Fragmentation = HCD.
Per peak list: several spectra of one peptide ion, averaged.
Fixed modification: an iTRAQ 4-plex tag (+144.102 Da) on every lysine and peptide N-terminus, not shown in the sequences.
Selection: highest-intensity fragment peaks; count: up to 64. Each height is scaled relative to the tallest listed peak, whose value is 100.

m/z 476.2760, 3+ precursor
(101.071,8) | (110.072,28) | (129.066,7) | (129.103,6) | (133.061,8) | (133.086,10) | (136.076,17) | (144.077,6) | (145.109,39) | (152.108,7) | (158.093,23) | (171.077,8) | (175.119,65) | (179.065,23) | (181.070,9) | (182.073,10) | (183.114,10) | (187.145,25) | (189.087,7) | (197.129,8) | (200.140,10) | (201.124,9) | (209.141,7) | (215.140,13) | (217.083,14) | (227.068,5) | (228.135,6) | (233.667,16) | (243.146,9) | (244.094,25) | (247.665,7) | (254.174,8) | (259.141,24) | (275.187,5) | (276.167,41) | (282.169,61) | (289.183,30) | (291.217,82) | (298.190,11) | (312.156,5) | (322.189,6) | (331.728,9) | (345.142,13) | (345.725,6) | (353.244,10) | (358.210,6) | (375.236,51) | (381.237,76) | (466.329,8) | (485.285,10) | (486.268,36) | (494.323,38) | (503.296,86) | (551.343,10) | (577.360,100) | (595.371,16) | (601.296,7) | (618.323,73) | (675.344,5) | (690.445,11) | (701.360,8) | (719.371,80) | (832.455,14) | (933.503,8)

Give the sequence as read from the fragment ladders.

Given a precursor m/z of 476.2760 and a charge of 3+, the neutral mass equals 1425.806 Da.

Here is the y series, read from the C-terminus and starting from water plus a proton (19.018):
y1 175.119: +156.101 = R
y2 276.167: +101.048 = T
y3 375.236: +99.069 = V
y4 503.296: +128.060 = Q
y5 618.323: +115.027 = D
y6 719.371: +101.048 = T
y7 832.455: +113.084 = L/I
y8 933.503: +101.048 = T
Step from the last y ion to MH+: 493.31 = an unresolved gap

b series read N-terminus first; origin at a proton (1.007):
b1 282.169: +281.162 = H with the terminal +144.10
b2 381.237: +99.068 = V
b3 494.323: +113.086 = L/I
b4 595.371: +101.048 = T

It matches HVLTLTDQVTR, which is 1425.806 Da by calculation. Telling L from I takes more than these masses.

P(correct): 99%
Annotated peaks:
y1+ 175.119
y2+ 276.167
y3+ 375.236
y4+ 503.296
y5+ 618.323
y6+ 719.371
y7+ 832.455
y8+ 933.503
b1+ 282.169
b2+ 381.237
b3+ 494.323
b3++ 247.665
b4+ 595.371
b4++ 298.190
y1-NH3+ 158.093
y2-NH3+ 259.141
y3-NH3+ 358.210
y4-H2O+ 485.285
y4-NH3+ 486.268
y4-H2O++ 243.146
y5-NH3+ 601.296
y6-H2O+ 701.360
b4-H2O+ 577.360
b4-H2O++ 289.183
b5-H2O+ 690.445
b5-H2O++ 345.725
a1+ 254.174
a2+ 353.244
a3+ 466.329
int(VT-H2O) 183.114
int(LT-CO) 187.145
int(TD-CO) 189.087
int(LT-H2O) 197.129
int(QV-CO) 200.140
int(VT) 201.124
int(LT) 215.140
int(TD) 217.083
int(QV) 228.135
int(DQ) 244.094
int(TDQ) 345.142
Q immonium 101.071
H immonium 110.072
intact tag 145.109